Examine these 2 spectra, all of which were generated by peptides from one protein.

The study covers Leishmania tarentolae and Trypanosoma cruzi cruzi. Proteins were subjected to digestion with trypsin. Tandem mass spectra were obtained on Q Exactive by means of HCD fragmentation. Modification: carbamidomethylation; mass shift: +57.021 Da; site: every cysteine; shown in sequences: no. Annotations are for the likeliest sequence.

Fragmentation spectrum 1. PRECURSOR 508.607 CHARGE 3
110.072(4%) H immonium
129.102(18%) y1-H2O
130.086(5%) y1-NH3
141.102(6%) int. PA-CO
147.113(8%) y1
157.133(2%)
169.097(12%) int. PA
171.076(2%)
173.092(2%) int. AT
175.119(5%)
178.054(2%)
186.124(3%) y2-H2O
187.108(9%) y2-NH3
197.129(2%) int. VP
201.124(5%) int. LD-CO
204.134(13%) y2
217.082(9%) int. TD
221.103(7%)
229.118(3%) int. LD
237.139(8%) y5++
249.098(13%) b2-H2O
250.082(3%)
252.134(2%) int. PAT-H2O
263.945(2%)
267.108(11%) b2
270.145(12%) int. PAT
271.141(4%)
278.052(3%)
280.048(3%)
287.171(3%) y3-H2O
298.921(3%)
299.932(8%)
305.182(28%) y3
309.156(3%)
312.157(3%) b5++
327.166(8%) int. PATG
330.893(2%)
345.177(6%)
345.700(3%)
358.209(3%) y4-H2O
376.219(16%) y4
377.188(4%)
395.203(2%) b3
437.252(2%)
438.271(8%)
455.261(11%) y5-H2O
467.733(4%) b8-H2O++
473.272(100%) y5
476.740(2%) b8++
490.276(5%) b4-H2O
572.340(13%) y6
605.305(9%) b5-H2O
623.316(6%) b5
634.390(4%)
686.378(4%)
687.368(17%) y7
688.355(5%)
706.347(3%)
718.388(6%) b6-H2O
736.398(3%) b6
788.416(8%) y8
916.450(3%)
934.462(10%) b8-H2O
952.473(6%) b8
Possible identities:
- EHKLDLTDVPATGK, 99%

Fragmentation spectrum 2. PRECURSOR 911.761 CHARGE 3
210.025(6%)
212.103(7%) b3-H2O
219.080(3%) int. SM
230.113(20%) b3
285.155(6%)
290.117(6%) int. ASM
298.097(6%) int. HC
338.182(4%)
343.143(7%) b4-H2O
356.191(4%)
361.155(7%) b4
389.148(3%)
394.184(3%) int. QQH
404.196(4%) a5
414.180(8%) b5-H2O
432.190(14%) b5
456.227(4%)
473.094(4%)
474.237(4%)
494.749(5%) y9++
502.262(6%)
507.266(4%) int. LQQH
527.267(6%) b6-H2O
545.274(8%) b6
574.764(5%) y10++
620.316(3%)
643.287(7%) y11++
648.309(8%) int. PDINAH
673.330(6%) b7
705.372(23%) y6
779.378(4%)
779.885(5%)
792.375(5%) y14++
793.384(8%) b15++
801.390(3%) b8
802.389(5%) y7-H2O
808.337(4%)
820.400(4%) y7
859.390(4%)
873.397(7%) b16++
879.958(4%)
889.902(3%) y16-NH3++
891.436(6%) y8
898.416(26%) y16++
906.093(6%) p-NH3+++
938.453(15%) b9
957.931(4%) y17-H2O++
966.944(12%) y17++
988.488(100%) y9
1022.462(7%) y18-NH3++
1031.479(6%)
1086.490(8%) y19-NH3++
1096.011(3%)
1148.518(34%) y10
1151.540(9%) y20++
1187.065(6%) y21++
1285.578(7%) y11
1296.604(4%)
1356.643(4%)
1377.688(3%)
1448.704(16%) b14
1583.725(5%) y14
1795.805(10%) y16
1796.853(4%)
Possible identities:
- AASMALQQHPDINAHCPADCSALVR, 99%

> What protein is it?
Dihydrolipoamide acetyltransferase component of pyruvate dehydrogenase complex (LtaPh_0501900, A0A640K9E7, Leishmania tarentolae).

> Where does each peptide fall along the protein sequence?
EHKLDLTDVPATGK (180-193), AASMALQQHPDINAHCPADCSALVR (311-335).

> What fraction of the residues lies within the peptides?
Out of 479 residues, 39; that is 8%.